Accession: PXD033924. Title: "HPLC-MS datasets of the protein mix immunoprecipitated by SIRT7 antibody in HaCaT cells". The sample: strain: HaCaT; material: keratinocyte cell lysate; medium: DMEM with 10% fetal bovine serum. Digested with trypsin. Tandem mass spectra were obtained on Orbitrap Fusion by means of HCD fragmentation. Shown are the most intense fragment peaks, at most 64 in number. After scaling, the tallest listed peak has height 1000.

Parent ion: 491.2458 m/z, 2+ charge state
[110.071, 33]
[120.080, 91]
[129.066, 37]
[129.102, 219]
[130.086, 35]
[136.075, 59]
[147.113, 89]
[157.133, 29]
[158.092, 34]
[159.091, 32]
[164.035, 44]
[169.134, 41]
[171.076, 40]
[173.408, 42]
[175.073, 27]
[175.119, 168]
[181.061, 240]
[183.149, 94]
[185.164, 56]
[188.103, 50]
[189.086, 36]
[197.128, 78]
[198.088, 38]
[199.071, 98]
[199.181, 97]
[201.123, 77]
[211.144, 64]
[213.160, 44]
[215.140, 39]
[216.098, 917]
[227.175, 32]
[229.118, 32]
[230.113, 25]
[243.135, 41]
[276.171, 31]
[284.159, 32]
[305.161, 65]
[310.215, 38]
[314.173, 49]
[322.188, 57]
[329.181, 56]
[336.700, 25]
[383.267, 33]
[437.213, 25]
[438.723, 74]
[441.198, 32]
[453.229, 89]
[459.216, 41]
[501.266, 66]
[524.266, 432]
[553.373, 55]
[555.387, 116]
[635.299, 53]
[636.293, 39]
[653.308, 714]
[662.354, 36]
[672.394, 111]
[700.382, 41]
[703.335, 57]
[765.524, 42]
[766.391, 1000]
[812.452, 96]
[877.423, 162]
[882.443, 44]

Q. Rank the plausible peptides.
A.
- SQIEAMFR (secure, 99%)

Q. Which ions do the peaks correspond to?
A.
mz,ion
120.080,F immonium
158.092,y1-NH3+
175.119,y1+
188.103,a2+
198.088,b2-H2O+
199.071,b2-NH3+
215.140,IE-CO internal
216.098,b2+
243.135,IE internal
305.161,y2-NH3+
314.173,IEA internal
322.188,y2+
329.181,b3+
438.723,y7-H2O++
441.198,b4-NH3+
453.229,y3+
524.266,y4+
635.299,y5-H2O+
653.308,y5+
766.391,y6+
877.423,y7-NH3+

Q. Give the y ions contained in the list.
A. y1, y2, y3, y4, y5 and y6.

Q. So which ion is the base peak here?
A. The ion at m/z 766.391 is y6+, corresponding to the last 6 residues (IEAMFR), charge 1+.

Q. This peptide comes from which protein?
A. Unhealthy ribosome biogenesis protein 2 homolog (URB2, Q14146), residues 235 to 242.

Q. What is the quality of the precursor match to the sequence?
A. Error in ppm: +2.1 (calculated m/z 491.2448).